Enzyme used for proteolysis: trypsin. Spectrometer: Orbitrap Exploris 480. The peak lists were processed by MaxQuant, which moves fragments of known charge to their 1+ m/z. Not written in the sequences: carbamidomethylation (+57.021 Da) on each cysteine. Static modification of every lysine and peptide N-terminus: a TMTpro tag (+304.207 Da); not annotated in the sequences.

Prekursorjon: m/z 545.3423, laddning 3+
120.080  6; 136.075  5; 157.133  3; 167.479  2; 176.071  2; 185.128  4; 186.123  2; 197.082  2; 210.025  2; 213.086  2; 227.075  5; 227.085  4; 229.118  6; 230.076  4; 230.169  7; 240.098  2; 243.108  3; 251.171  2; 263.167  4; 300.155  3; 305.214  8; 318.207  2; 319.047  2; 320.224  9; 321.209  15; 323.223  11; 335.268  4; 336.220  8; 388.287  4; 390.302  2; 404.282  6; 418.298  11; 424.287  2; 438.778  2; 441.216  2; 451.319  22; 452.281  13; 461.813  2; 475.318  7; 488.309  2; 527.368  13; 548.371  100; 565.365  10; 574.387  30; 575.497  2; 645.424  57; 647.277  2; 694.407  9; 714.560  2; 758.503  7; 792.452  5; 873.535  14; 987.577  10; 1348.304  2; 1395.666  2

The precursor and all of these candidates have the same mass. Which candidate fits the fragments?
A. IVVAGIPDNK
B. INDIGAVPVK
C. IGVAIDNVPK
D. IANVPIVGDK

Option C: IGVAIDNVPK. Series b and y, matched ions: 3 for A, 3 for B, 9 for C and 2 for D.

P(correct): 0.99
Labelled peaks: y1 +K (451.32); y2 +P (548.37); b1 +I (418.30); b2 +G (475.32); b3 +V (574.39); b4 +A (645.42); b5 +I (758.50); b6 +D (873.54); b7 +N (987.58); a1 (390.30); internal AI-CO (157.13); internal AI (185.13); internal ID (229.12); internal DN (230.08); internal AID (300.16); whole tag (305.21)